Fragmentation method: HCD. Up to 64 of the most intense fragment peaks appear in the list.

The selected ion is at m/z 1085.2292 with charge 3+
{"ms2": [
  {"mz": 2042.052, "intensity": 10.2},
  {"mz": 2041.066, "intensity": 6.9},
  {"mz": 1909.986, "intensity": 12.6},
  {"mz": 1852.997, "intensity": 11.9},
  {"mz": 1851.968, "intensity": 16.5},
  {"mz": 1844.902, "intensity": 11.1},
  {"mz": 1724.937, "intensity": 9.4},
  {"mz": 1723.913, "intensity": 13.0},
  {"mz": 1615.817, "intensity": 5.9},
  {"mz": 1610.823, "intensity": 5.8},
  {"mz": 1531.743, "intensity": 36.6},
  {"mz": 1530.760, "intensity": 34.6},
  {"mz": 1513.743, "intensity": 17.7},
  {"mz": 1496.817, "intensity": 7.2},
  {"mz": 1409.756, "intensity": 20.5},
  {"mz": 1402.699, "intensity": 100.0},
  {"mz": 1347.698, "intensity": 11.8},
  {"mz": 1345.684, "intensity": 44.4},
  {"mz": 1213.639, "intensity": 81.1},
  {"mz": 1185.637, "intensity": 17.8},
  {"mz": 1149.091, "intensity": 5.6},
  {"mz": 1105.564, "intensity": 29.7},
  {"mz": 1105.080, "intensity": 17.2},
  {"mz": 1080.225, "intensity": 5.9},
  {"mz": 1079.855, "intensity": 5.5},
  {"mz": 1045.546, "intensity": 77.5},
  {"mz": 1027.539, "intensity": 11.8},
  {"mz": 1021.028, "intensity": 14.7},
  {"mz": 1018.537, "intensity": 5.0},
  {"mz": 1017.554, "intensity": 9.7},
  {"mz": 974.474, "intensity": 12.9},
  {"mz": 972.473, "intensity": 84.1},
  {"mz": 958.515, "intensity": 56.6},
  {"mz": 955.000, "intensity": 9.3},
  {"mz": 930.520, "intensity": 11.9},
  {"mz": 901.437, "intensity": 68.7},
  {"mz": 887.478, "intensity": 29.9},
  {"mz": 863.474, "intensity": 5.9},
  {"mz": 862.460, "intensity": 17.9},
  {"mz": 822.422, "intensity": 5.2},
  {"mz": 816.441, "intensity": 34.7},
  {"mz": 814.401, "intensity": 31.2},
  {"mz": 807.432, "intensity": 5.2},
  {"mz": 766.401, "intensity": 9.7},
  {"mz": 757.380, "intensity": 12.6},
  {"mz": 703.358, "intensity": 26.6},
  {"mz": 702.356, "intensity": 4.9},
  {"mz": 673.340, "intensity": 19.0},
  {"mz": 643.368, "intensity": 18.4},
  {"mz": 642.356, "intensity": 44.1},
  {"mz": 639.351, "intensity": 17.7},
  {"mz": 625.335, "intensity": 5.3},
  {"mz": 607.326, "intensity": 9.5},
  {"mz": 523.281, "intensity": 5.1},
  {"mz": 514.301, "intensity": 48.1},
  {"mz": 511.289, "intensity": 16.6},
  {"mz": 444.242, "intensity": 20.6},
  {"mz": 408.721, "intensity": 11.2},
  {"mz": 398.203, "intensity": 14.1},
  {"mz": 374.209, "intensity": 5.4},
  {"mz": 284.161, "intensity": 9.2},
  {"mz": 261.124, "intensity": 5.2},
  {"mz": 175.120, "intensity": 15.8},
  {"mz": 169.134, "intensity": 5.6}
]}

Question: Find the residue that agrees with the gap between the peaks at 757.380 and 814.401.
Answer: The residue mass of glycine (G) is 57.021, which matches the gap of 57.021.

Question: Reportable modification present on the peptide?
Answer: No, none.

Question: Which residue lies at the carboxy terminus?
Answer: That is arginine (R).

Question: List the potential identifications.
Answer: RTMATAALAASPAPVSNLQGPYLASGDQPLER, probability 99%

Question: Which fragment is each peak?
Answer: 175.120 y1, 261.124 internal PY, 284.161 internal PVS, 374.209 internal PYL, 398.203 internal PVSN, 408.721 b8²⁺, 444.242 b9²⁺, 511.289 internal PVSNL, 514.301 y4, 523.281 b11²⁺, 607.326 b13²⁺, 625.335 y5-NH3, 639.351 internal PVSNLQ, 642.356 y5, 673.340 y12²⁺, 703.358 b7, 757.380 y6, 814.401 y7, 816.441 b8, 822.422 y15²⁺, 862.460 b18²⁺, 887.478 b9, 901.437 y8, 930.520 a10, 955.000 b20²⁺, 958.515 b10, 972.473 y9, 1017.554 a11, 1021.028 y19²⁺, 1027.539 b11-H2O, 1045.546 b11, 1105.080 y21²⁺, 1185.637 a13, 1213.639 b13, 1345.684 y12, 1402.699 y13, 1409.756 b15, 1496.817 b16, 1513.743 y14-NH3, 1530.760 y14, 1531.743 b31-NH3²⁺, 1610.823 b17, 1723.913 b18, 1844.902 y17, 1851.968 b19, 2041.066 y19

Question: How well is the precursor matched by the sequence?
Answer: Taking 1085.2260 as the calculated m/z, the error equals +3.0 ppm.

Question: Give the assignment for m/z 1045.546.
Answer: m/z 1045.546 is labelled b11, which refers to the first 11 residues (RTMATAALAAS), charge 1+.

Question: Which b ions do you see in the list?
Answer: b7, b8, b9, b10, b11, b13, b15, b16, b17, b18, b19 and b20.